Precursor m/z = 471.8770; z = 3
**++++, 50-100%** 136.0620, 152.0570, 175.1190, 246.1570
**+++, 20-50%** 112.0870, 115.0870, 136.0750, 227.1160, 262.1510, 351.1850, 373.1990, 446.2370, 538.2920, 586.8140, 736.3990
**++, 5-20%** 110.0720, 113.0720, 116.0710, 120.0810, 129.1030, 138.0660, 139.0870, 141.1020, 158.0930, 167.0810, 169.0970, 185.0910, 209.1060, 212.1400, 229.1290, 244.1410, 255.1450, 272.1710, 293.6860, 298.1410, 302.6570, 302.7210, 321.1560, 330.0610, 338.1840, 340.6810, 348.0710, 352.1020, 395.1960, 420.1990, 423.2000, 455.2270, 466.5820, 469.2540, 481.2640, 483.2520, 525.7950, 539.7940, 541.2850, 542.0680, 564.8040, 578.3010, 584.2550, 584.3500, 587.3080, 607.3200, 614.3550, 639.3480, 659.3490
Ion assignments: {"y1 +R": 175.12, "y2 +S": 262.15, "y4 +PS": 446.24, "y1-17": 158.09, "y2-18": 244.14, "y8-18^2": 420.20, "b2-18^2": 113.07, "imm. R-17": 112.09, "imm. F": 120.08}
Best match: KNS(+79.97)FQDPAPSSR
Assignment confidence: 0.80
Lower-ranked matches: KNSFQDPAPS(+79.97)SR (prob. 0.10)
Same sequence; the site is what is uncertain.
Taxon: Neurospora crassa

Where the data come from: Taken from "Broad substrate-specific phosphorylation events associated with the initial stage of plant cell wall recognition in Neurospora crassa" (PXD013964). The biological material was derived from Neurospora crassa. Experimental condition: strain: FGSC 2489; genotype: wild type; medium: Vogel's salts, pre-grown on 2% sucrose; treatment: D-galacturonic acid + L-rhamnose; dose: 1 mM each; time: 2 minute; extract: IMAC phosphopeptide enrichment. Enzyme used for proteolysis: trypsin. Instrument = Q Exactive.